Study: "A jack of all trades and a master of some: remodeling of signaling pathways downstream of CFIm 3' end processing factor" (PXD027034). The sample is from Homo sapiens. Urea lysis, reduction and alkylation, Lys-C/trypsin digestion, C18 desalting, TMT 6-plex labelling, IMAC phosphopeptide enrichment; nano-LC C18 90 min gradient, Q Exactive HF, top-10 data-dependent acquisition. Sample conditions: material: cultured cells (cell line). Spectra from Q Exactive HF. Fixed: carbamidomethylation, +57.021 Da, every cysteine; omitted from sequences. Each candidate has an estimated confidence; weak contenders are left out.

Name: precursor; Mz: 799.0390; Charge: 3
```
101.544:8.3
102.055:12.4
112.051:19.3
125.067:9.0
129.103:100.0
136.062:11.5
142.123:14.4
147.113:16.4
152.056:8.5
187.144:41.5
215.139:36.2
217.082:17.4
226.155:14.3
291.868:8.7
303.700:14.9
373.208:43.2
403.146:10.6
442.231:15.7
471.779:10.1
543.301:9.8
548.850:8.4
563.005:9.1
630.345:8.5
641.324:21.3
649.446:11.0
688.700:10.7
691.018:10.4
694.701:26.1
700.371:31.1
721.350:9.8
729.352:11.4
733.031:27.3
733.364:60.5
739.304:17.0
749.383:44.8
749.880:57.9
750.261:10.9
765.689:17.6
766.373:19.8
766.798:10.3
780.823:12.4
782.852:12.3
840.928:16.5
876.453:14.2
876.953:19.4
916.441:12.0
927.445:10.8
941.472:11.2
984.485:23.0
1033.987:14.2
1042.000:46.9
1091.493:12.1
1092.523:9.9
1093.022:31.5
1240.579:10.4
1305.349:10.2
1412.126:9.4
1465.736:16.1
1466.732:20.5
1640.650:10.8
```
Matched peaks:
m/z 147.113: y1
m/z 373.208: y3
m/z 739.304: y6
m/z 215.139: b2
m/z 129.103: y1-H2O
m/z 442.231: y4-H3PO4
m/z 641.324: y6-H3PO4
m/z 1240.579: y12-H3PO4
m/z 1465.736: y14-H3PO4
m/z 733.364: y14-H3PO4^2+
m/z 840.928: y16-H3PO4^2+
m/z 876.453: y17-H3PO4^2+
m/z 916.441: y17-H2O^2+
m/z 984.485: y19-H3PO4^2+
m/z 1042.000: y20-H3PO4^2+
m/z 1092.523: y21-H3PO4^2+
m/z 187.144: a2
m/z 766.373: parent-H3PO4^3+
m/z 403.146: internal DSEA
m/z 102.055: immonium E
m/z 876.953: y17-H3PO4^2+ M+1
m/z 1466.732: y14-H3PO4 M+1
Candidate peptides:
  ITDSEASKPKDGQDAIAQS(+79.97)PEK - 0.99
Modifications: phosphorylation on S19
Formula: C96H160N27O42P
Calculated monoisotopic mass: 2394.0952 Da
Intensity explained: 50%
Source protein: SAFB-like transcription modulator (SLTM, Q9NWH9)
Protein's organism: Homo sapiens
Residues whose order the peaks leave open: I1-T2, D3-I16, A17-S19, P20-E21